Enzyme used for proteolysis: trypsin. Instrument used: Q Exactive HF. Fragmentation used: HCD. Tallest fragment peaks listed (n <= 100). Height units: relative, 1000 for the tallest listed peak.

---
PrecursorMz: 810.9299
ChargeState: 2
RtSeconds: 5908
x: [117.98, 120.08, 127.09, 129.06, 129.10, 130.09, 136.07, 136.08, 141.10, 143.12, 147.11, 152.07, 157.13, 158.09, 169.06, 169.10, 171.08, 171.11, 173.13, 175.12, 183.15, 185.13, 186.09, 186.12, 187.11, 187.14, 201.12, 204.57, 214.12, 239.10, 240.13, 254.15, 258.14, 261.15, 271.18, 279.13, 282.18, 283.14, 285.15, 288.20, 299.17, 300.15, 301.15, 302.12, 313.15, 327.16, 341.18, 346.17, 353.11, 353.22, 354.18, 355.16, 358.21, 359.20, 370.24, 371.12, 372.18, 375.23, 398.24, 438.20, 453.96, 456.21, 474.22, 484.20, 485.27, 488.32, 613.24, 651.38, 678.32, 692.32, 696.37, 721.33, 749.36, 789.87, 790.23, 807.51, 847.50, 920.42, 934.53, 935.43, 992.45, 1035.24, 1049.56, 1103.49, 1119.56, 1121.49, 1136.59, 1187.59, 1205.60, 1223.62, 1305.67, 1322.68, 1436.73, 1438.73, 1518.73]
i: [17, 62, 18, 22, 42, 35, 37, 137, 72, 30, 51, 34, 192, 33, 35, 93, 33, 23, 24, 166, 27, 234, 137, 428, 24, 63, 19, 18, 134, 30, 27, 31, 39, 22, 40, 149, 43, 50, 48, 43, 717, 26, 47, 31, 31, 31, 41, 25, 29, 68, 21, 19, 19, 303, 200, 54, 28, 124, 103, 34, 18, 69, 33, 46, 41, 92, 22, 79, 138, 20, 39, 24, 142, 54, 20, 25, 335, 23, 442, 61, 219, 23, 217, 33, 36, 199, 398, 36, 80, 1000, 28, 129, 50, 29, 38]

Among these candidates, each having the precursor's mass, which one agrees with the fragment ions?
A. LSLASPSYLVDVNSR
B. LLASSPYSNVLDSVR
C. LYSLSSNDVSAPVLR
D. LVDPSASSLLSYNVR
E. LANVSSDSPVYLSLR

Choice E (LANVSSDSPVYLSLR). Matched b and y ions stand at 2 for A, 1 for B, 2 for C, 1 for D and 16 for E.

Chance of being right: 0.99
What each peak is:
Imm-Y	136.08
a2	157.13
y1-NH3	158.09
internal VS-H2O	169.10
internal LS-CO	173.13
y1	175.12
b2	185.13
internal AN	186.09
internal NV-CO	186.12
internal VS	187.11
internal LS	201.12
internal NV	214.12
a3	271.18
internal NVS-H2O	283.14
internal ANV	285.15
y2	288.20
b3	299.17
internal NVS	301.15
y3-NH3	358.21
a4	370.24
internal ANVS	372.18
y3	375.23
b4	398.24
b5	485.27
y4	488.32
y5	651.38
y7	847.50
y8	934.53
y9	1049.56
y10-NH3	1119.56
y10	1136.59
y11-H2O	1205.60
y11	1223.62
y12-NH3	1305.67
y12	1322.68
y13	1436.73